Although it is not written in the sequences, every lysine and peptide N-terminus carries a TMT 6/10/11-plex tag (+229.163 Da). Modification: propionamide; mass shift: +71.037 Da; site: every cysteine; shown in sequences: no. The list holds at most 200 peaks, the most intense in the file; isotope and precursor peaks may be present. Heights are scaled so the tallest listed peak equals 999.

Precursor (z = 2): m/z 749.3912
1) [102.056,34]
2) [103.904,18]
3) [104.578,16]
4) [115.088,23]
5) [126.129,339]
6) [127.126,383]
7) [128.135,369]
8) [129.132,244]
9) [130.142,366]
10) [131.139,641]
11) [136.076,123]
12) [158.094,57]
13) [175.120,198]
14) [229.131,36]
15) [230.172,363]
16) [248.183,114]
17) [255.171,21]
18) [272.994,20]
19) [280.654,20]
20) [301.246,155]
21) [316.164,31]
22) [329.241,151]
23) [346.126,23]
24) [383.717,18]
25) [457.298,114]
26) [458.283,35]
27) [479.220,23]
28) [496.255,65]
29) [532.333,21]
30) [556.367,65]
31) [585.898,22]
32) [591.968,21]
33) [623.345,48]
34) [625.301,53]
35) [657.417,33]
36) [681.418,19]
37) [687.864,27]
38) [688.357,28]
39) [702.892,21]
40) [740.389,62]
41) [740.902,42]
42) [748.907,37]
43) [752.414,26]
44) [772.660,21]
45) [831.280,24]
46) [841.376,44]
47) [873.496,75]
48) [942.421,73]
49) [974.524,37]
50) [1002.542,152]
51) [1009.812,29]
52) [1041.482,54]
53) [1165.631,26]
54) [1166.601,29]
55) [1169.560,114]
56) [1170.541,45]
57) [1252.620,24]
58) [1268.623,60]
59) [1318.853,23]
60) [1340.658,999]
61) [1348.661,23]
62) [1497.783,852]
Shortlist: {"VQVTSQ(+0.98)EYSAR": "98%"}
Modified residues: deamidation on Q6; Matched intensity: 74%; Bond coverage: 8 of 10; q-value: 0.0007; Organism: Mus musculus; Measured neutral mass: 1496.768 Da; Residues whose order the peaks leave open: S5-Q6, Y8-S9
Annotated peaks:
  1497.783 precursor
  131.139 tag reporter
  127.126 tag reporter
  128.135 tag reporter
  130.142 tag reporter
  230.172 intact tag
  126.129 tag reporter
  129.132 tag reporter
  175.120 y1
  301.246 a1
  1002.542 b7
  329.241 b1
  136.076 imm. Y
  457.298 b2
  1169.560 y10
  873.496 b6
  942.421 y8
  496.255 y4
  556.367 b3
  740.389 precursor-H2O++
  158.094 y1-NH3
  1041.482 y9
  625.301 y5
  841.376 y7
  229.131 y2-NH3
  102.056 imm. E
  657.417 b4
  316.164 y3-NH3
  1252.620 b9
  346.126 int SQ(+0.98)E
  479.220 y4-NH3

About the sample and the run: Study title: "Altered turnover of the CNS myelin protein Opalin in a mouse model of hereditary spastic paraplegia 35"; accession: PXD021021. Species: Mus musculus. Sample conditions: material: brain myelin; mixed conditions: wild type and FA2H knockout at 6, 13 and 17 months. Proteolysis: trypsin. Instrument of acquisition: LTQ Orbitrap Velos. Fragment m/z values are singly charged equivalents where a charge could be assigned, and as recorded otherwise.